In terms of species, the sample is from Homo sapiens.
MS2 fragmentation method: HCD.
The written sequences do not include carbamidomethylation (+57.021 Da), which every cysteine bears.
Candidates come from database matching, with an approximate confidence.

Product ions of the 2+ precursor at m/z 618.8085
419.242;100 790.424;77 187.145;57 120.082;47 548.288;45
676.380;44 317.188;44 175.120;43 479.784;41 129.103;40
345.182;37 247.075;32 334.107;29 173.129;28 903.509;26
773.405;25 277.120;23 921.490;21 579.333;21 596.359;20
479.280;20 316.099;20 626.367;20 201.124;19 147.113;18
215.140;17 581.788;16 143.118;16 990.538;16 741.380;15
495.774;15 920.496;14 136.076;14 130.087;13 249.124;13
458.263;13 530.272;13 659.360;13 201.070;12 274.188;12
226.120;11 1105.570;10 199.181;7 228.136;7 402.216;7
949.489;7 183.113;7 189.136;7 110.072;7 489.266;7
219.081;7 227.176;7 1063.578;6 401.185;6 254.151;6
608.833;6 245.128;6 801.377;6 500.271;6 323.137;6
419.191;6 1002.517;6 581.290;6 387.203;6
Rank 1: MDSLNKEPFR (prob. 99%)
Modified residues: none
Bond coverage: 8 of 9
Species: Homo sapiens
Residues whose order the peaks leave open: P8-F9
Assigned peaks: imm(F) = 120.082, internal SL-CO = 173.129, y1 = 175.120, internal SL-H2O = 183.113, internal SL = 201.124, a2 = 219.081, internal LN = 228.136, internal PF = 245.128, b2 = 247.075, b3-H2O = 316.099, b3 = 334.107, y6-NH3++ = 387.203, y3-NH3 = 402.216, y3 = 419.242, y8++ = 495.774, y4-H2O = 530.272, y4 = 548.288, y5-NH3 = 659.360, y5 = 676.380, y6-NH3 = 773.405, y6 = 790.424, y7 = 903.509, y8 = 990.538, y9 = 1105.570